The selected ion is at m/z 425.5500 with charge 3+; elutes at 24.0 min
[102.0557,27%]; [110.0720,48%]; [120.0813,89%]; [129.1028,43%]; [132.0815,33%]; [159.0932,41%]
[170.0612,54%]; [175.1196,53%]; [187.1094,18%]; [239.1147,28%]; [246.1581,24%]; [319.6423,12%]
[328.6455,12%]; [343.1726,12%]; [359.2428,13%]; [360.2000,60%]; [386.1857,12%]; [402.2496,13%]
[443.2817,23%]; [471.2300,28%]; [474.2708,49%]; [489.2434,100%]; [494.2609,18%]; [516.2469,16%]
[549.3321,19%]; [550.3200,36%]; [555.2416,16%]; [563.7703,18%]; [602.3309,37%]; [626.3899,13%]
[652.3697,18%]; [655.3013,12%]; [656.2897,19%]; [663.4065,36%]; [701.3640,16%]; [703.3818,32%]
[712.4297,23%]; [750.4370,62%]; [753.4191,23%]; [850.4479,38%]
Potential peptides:
  WTHFTLENAR, near certain
Modifications: none
Formula: C58H83N17O16
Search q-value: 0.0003
Protein match: Glycosyl transferase (C3Y92_18405, A0A4P6HP97)
Residues: 184-193
Measured neutral mass: 1273.628 Da
Residues whose order the peaks leave open: W1-T2
Fragment matches: immonium E = 102.0557 | immonium H = 110.0720 | immonium F = 120.0813 | immonium W = 159.0932 | y1+ = 175.1196 | internal-TH = 239.1147 | y2+ = 246.1581 | y3-NH3+ = 343.1726 | y3+ = 360.2000 | internal-THF = 386.1857 | y4-H2O+ = 471.2300 | y4+ = 489.2434 | y8++ = 494.2609 | y5+ = 602.3309 | b5-H2O+ = 655.3013 | y6+ = 703.3818 | y7+ = 850.4479

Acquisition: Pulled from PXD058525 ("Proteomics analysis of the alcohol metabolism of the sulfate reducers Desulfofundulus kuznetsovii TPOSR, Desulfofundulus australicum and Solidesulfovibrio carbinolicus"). Recorded for this sample: material: cells; genotype: wild type; treatment: electron donor: methanol; dose: 20 mM; medium: sulfate basal medium with cobalt and vitamin B12; time: mid-exponential phase. Proteins were proteolysed with trypsin. Mass spectrometer: Orbitrap Exploris 480. Fragmentation method: HCD.